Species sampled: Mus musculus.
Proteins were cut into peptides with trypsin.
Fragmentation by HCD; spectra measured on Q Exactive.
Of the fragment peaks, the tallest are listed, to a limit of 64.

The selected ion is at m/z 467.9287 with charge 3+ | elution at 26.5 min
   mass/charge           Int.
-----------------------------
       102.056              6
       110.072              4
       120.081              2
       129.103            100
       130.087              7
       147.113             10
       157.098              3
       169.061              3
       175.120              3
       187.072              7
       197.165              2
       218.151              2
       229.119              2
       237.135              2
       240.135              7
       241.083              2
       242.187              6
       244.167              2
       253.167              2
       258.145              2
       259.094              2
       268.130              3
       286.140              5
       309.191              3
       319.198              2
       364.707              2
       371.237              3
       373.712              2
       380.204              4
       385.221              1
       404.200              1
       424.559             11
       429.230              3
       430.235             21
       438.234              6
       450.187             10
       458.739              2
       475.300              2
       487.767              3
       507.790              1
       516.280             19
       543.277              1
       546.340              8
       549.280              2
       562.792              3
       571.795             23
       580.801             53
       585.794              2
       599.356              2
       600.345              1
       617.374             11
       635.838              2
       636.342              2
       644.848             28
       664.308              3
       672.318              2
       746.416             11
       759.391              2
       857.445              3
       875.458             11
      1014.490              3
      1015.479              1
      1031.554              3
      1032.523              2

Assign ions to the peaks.
y1 +K 147.113, y2 +A 218.151, y3 +T 319.198, y4 +R 475.300, y5 +A 546.340, y6 +A 617.374, y6^2 309.191, y7 +E 746.416, y7^2 373.712, y8 +E 875.458, y8^2 438.234, y9^2 +V 487.767, y10 +G 1031.554, y10^2 516.280, y11^2 +E 580.801, y12^2 +K 644.848, y12^3 430.235, b2 +IK 242.187, y1-H2O 129.103, y1-NH3 130.087, y6-NH3 600.345, y7-H2O^2 364.707, y8-H2O 857.445, y8-H2O^2 429.230, y11-H2O^2 571.795, y12-H2O^2 635.838, int. GV 157.098, int. EG-H2O 169.061, int. EG 187.072, int. VE 229.119, int. KE-H2O 240.135, int. EE-H2O 241.083, int. KE 258.145, int. EE 259.094, int. EGV-H2O 268.130, int. EGV 286.140, imm E 102.056

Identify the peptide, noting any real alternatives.
IKEGVEEAARTAK
Probability correct: 0.99
Apparently also in the isolation window: LRDLTC[+57.0215]R, charge 2, m/z 467.25; its peaks: y1 175.120, b3 385.221, y4 549.280, b5 599.356, y5 664.308